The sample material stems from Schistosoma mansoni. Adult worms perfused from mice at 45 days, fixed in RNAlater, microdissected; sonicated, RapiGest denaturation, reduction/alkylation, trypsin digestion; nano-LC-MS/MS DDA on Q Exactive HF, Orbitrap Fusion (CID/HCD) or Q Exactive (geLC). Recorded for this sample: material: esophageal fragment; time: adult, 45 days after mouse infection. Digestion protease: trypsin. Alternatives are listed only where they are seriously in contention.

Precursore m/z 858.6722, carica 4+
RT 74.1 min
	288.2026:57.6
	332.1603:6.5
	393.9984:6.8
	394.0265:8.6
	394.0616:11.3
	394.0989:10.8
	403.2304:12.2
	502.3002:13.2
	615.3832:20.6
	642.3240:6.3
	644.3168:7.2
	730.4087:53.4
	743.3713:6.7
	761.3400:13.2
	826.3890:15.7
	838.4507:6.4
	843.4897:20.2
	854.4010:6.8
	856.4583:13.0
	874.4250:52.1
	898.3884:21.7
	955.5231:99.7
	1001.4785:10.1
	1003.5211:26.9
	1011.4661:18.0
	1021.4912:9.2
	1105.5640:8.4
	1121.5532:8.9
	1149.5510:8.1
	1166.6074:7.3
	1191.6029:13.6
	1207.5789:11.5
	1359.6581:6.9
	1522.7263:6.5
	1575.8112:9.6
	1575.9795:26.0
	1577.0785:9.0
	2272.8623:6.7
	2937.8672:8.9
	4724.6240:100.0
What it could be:
- DLIYHTLVPNLC[+57.0215]QNVAQTC[+57.0215]STC[+57.0215]IDLVDLR [0.99]
Mods: carbamidomethylation on C12, carbamidomethylation on C19 and carbamidomethylation on C22
Elemental formula: C146H239N41O48S3
Explained intensity: 49%
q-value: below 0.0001
Neutral mass: 3430.660 Da
Ions assigned: y2 (288.2026), y3 (403.2304), y4 (502.3002), y5 (615.3832), b5 (642.3240), y6 (730.4087), b6 (743.3713), y14++ (826.3890), b7-H2O (838.4507), y7 (843.4897), b7 (856.4583), b8 (955.5231), y8 (1003.5211), b10 (1166.6074), y10 (1191.6029)